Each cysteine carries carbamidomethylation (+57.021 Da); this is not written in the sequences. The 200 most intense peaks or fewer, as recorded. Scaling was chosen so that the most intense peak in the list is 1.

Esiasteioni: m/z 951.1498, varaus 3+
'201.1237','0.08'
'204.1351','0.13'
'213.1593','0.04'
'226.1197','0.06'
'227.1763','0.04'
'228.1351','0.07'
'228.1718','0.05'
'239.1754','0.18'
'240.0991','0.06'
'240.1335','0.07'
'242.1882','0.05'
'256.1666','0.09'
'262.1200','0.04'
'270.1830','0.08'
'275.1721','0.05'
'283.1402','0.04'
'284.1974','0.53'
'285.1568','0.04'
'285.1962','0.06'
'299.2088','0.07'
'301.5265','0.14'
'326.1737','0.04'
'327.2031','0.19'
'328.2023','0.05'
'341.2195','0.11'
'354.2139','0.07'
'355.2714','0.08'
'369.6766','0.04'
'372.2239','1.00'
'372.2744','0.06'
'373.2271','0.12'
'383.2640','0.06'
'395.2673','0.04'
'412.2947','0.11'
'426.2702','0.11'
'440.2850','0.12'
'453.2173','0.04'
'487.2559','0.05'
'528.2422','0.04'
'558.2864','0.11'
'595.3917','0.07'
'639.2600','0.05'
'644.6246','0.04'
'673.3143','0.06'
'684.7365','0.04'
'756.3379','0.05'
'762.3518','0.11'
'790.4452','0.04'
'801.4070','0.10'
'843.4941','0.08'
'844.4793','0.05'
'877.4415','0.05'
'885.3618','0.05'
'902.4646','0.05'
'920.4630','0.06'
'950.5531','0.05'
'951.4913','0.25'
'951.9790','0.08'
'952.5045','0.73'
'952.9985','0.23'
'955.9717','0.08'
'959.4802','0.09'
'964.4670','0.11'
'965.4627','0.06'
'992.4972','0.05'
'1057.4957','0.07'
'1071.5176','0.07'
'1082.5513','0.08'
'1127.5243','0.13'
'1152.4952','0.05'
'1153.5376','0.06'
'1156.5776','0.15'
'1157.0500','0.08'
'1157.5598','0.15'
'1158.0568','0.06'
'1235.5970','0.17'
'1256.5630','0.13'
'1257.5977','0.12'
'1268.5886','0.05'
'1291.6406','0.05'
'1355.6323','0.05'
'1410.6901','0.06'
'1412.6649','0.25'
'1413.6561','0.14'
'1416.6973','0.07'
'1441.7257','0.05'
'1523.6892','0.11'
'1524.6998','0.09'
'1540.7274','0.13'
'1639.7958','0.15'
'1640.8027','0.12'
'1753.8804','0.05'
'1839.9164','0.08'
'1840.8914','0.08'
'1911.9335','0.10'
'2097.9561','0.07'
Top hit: VAIVGVGNCAASLVQGVEYYKDADPAGK
Estimated probability: 99%
Elemental formula: C125H199N33O41S | Calculated mass: 2850.4222 Da | Bonds covered: 21 of 27 | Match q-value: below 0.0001 | Source protein: Inositol-3-phosphate synthase (OGH68_18540, A0ABY6I8E6) | Organism: Streptomyces peucetius
Peaks accounted for:
201.1237: internal SL
204.1351: y2
213.1593: internal IV
226.1197: internal PAG
228.1351: internal VQ
256.1666: internal VGV
270.1830: internal IVG
275.1721: y3
284.1974: b3
285.1568: internal VQG
341.2195: internal LVQ
354.2139: y4-H2O
355.2714: a4
372.2239: y4
373.2271: y4 isotope
383.2640: b4
412.2947: a5
440.2850: b5
487.2559: y5
558.2864: y6
673.3143: y7
762.3518: y14-NH3++
801.4070: y8
920.4630: y17++
955.9717: y18++
964.4670: y9
965.4627: y9 isotope
1071.5176: y20++
1082.5513: b12-NH3
1127.5243: y10
1157.0500: y22++
1157.5598: y22++ isotope
1158.0568: y22++ 2nd isotope
1256.5630: y11
1355.6323: y12
1412.6649: y13
1413.6561: y13 isotope
1523.6892: y14-NH3
1524.6998: y14-NH3 isotope
1540.7274: y14
1639.7958: y15
1640.8027: y15 isotope
1839.9164: y17

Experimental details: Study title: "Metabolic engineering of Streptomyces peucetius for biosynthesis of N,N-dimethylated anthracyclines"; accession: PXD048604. The sample analysed here came from Streptomyces peucetius subsp. caesius. The sample was digested using trypsin. Fragment spectra were generated by HCD and measured on Q Exactive HF.